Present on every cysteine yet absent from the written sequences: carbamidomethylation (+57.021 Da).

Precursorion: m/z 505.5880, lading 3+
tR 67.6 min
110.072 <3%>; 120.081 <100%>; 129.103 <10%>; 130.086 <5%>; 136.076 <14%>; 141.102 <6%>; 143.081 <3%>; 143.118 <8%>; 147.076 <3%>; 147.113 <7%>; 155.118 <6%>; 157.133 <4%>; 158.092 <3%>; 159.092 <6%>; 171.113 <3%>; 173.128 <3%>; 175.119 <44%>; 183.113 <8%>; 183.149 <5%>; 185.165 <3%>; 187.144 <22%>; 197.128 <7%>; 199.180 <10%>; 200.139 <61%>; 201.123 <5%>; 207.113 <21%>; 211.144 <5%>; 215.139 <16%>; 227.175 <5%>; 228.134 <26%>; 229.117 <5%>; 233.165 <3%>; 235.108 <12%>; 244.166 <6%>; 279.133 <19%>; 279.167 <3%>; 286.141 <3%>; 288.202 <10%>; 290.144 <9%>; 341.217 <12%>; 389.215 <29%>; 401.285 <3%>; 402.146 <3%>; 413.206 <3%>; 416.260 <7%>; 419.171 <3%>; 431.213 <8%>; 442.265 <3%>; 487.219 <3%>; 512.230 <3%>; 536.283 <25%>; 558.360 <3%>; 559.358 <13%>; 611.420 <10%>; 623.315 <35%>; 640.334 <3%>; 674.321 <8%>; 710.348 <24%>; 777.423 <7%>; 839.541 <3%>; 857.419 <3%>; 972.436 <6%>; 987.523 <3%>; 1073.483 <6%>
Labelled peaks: {"y1": 175.119, "y2": 290.144, "y3": 389.215, "y4": 536.283, "y5": 623.315, "y6": 710.348, "y7": 857.419, "y8": 972.436, "y9": 1073.483, "b2": 228.134, "b3": 341.217, "b4": 442.265, "y1-NH3": 158.092, "b6-H2O": 640.334, "a2": 200.139, "int(LT-CO)": 187.144, "int(LT-H2O)": 197.128, "int(IL-CO)": 199.180, "int(FS-CO)": 207.113, "int(LT)": 215.139, "int(IL)": 227.175, "int(FS)": 235.108, "int(LTTD)": 431.213, "imm F": 120.081}
Best hit: NILTTDFSSFVDR
Match probability: 0.99
Modifications: none; Monoisotopic mass: 1513.7413 Da; Backbone bonds with an ion: 11 of 12; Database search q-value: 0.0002; Species: Psylliodes chrysocephalus; Order taken from the database: N1-I2

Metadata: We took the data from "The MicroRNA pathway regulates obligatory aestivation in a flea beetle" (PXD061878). Derived from Psylliodes chrysocephalus. The sample: material: whole body, adult females (pool of 4). enzyme=trypsin. Instrument: Q Exactive (fragmentation by HCD).